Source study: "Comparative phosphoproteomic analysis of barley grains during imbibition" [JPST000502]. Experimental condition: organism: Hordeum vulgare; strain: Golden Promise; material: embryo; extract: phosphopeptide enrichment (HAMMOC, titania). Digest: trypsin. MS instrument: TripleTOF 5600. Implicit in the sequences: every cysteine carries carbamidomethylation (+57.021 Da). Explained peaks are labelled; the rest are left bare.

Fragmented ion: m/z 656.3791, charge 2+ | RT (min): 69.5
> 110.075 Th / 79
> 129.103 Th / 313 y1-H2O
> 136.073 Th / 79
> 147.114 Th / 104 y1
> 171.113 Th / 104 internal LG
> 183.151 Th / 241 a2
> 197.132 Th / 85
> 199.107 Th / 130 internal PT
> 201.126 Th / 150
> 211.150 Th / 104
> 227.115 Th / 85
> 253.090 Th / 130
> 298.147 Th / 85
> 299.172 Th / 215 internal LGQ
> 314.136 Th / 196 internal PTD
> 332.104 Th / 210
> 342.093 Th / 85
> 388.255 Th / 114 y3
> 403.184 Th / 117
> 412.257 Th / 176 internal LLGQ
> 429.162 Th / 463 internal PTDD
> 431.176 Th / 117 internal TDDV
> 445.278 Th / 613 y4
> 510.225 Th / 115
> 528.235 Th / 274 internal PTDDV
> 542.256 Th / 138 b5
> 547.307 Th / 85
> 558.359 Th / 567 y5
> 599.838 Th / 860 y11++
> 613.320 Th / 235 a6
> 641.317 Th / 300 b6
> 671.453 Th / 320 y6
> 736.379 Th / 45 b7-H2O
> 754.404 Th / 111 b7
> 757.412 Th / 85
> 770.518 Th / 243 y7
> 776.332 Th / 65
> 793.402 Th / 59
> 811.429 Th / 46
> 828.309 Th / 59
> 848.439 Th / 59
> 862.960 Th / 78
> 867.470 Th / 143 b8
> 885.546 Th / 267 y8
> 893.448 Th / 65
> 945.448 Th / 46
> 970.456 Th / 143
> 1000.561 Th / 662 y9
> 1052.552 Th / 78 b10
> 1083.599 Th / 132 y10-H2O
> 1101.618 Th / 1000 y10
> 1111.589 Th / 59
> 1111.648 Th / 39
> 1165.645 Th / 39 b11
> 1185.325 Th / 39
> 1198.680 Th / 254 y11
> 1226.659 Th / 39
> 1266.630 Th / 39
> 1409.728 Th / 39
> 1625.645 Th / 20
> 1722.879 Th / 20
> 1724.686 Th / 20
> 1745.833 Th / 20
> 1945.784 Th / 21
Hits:
  LPTDDVLLGQIK (prob. 99%)
Modifications: none; Chemical formula: C59H102N14O19; Calculated monoisotopic mass: 1310.7446 Da; Precursor mass error: -0.7 ppm; Share of listed intensity explained: 77%; Bonds covered: 11 of 11; Observed mass: 1310.744 Da; Order not fixed by the main ion series: none